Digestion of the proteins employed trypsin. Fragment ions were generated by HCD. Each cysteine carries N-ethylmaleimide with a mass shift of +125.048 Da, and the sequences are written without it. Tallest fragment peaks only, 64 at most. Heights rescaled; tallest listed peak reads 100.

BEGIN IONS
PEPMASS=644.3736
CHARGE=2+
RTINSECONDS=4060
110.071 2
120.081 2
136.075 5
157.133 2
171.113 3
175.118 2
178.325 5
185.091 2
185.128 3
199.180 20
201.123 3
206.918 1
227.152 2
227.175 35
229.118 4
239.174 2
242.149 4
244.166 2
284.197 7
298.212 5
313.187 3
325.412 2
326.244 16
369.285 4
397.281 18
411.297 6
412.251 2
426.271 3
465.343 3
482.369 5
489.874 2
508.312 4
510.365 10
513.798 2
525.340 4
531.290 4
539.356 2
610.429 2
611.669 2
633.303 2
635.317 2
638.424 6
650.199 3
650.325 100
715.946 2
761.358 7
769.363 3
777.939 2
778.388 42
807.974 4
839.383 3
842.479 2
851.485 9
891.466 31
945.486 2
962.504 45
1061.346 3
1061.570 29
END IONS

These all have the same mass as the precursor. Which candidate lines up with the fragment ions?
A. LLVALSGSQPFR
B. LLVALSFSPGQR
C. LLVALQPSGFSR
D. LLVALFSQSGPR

LLVALQPSGFSR (C).

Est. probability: 99%
Fragment annotation:
  120.081 Imm-F
  157.133 internal-AL-CO
  171.113 internal-VA
  175.118 y1
  185.091 internal-PS
  185.128 internal-AL
  199.180 a2
  227.175 b2
  242.149 internal-LQ
  284.197 internal-LVA
  313.187 internal-ALQ
  326.244 b3
  369.285 a4
  397.281 b4
  482.369 a5
  510.365 b5
  531.290 y10^2
  610.429 a6
  633.303 y6-NH3
  638.424 b6
  650.325 y6
  761.358 y7-NH3
  778.388 y7
  891.466 y8
  945.486 y9-NH3
  962.504 y9
  1061.570 y10